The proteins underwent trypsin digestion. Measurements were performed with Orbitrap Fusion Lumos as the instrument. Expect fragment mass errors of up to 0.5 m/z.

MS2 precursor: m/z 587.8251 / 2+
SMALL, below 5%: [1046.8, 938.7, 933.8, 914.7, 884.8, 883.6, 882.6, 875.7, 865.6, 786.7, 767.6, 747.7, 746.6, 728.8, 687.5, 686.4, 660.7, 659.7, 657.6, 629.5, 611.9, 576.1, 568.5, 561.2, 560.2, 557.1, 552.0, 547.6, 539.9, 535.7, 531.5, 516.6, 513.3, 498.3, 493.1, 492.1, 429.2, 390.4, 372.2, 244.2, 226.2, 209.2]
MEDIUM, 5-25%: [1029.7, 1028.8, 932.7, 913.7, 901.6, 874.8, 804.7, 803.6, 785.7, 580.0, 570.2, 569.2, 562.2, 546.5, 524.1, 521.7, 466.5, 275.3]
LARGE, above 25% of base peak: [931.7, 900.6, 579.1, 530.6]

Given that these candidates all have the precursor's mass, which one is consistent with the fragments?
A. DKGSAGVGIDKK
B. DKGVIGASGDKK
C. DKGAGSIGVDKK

C: DKGAGSIGVDKK.

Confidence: near certain, 99%
Identified fragments: y2 (275.3), y3 (390.4), y5 (546.5), y6 (659.7), y7 (746.6), y8 (803.6), y10 (931.7), y10(2+) (466.5), y11(2+) (530.6), b2 (244.2), b7 (629.5), b8 (686.4), b10 (900.6), b11 (1028.8), y10-H2O (913.7), b2-H2O (226.2), b6-H2O (498.3), b9-H2O (767.6), b10-H2O (882.6), b10-NH3 (883.6), b9 or y8-H2O (785.7), precursor-H2O(2+) (579.1), y6 isotope (660.7), b8 isotope (687.5), y8 isotope (804.7), b10-NH3 isotope (884.8), b10 isotope (901.6), y10 isotope (932.7), b11 isotope (1029.7)